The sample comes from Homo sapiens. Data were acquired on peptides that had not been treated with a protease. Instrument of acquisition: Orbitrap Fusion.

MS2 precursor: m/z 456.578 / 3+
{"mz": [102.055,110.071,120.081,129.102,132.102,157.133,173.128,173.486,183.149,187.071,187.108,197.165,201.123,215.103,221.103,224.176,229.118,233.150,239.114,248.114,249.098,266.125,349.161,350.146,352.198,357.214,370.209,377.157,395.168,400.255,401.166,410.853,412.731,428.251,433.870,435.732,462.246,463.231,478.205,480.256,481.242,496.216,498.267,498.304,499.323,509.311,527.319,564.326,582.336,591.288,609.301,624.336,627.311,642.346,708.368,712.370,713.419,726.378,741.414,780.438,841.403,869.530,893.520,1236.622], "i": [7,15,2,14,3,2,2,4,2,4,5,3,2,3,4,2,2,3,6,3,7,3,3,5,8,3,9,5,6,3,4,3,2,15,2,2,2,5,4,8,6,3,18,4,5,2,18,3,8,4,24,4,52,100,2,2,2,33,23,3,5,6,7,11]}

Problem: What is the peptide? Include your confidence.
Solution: KIGEVDVEQHTL [99%]

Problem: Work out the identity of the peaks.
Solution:
  642.346 b_6
  627.311 y_5
  726.378 y_6
  609.301 y_5-18
  741.414 b_7
  498.267 y_4
  527.319 b_5
  428.251 b_4
  110.071 Imm-H
  1236.622 b_11
  370.209 y_3
  352.198 y_3-18
  480.256 y_4-18
  102.055 Imm-E
  481.242 y_4-17
  239.114 internal HT
  395.168 internal EQH
  377.157 internal EQH-18
  499.323 a_5
  187.108 internal VD-28
  841.403 y_7
  221.103 internal HT-18
  624.336 b_6-18
  401.166 internal GEVD
  187.071 internal GE
  215.103 internal VD
  266.125 internal QH
  132.102 y_1
  496.216 internal EQHT
  233.150 y_2
  400.255 a_4
  229.118 internal EV
  435.732 b_8^2
  201.123 internal EV-28
  509.311 b_5-18
  224.176 b_2-18
  708.368 y_6-18
  713.419 a_7

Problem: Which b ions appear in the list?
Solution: b4, b5, b6, b7, b8 and b11.

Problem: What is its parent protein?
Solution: G2/mitotic-specific cyclin-B1 (CCNB1, P14635), residues 311 to 322.

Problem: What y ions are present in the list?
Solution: y1, y2, y3, y4, y5, y6 and y7.